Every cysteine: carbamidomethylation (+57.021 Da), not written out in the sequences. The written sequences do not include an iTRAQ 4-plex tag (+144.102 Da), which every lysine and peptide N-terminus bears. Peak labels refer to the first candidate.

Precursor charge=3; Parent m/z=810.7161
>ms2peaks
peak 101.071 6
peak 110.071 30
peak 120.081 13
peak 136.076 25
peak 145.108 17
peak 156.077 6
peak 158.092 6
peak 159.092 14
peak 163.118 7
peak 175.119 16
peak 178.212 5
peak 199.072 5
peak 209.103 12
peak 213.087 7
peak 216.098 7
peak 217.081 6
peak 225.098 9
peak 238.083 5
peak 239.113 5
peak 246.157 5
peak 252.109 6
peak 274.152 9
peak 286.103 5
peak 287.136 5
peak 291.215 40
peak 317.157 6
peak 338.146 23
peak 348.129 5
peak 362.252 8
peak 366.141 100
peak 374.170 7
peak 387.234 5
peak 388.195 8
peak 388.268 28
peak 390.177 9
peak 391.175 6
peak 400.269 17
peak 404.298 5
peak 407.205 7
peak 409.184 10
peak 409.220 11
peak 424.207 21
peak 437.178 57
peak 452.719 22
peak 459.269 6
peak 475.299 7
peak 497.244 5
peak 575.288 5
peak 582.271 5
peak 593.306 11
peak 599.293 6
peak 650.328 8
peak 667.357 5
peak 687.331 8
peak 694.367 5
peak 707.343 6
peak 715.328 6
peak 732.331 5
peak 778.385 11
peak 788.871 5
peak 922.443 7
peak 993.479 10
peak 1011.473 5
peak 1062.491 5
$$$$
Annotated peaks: Imm-H 110.071; Imm-Y 136.076; intact tag 145.108; Imm-F 120.081; b2 409.220; b6 778.385; b4 593.306; b9 993.479; y3 390.177; b5 650.328; internal-SGA 216.098; b8 922.443; Imm-Q 101.071; y9-17 1062.491; y20^2 1011.473; internal-SGAA 287.136; y6 732.331; b4-18 575.288
Leading candidate: YTPSGQSGAAASESLFIS[Formyl]NHAY
Chance of being right: 35%
Not ruled out: none close

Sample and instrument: Sample organism: Mus musculus. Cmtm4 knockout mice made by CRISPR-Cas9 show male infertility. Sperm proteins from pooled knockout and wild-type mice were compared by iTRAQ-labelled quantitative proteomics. Conditions of this sample: material: sperm; itraq mix: Cmtm4 knockout and wild type. Digestion of the proteins employed trypsin. Analysis was carried out on Q Exactive.